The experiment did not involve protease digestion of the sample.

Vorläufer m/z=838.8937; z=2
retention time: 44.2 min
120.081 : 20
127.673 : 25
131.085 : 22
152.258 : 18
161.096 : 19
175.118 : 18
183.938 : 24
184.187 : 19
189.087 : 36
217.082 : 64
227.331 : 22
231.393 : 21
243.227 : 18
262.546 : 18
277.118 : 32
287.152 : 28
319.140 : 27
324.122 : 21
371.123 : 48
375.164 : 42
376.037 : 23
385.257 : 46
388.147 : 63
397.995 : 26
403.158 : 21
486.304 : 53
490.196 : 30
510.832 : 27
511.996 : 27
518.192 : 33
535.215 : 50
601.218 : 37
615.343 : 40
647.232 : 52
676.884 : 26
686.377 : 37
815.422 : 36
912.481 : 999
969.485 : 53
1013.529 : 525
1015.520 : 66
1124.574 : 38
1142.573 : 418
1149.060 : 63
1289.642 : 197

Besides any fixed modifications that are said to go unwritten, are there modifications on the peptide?
The answer is no.

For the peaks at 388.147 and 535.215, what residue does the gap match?
The distance between the peaks is 147.068, which fits the residue mass of phenylalanine (F), 147.068.

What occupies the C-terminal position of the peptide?
Residue: arginine (R).

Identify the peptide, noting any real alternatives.
SEGNFETPEAETPIR (99%)

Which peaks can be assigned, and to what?
912.481 -> y8, 1013.529 -> y9, 1142.573 -> y10, 1289.642 -> y11, 217.082 -> b2, 388.147 -> b4, 486.304 -> y4, 647.232 -> b6-NH3, 535.215 -> b5, 371.123 -> b4-NH3, 385.257 -> y3, 615.343 -> y5, 1124.574 -> y10-H2O, 686.377 -> y6, 189.087 -> a2, 815.422 -> y7, 518.192 -> b5-NH3, 277.118 -> internal FE, 319.140 -> internal GNF, 120.081 -> imm F, 175.118 -> y1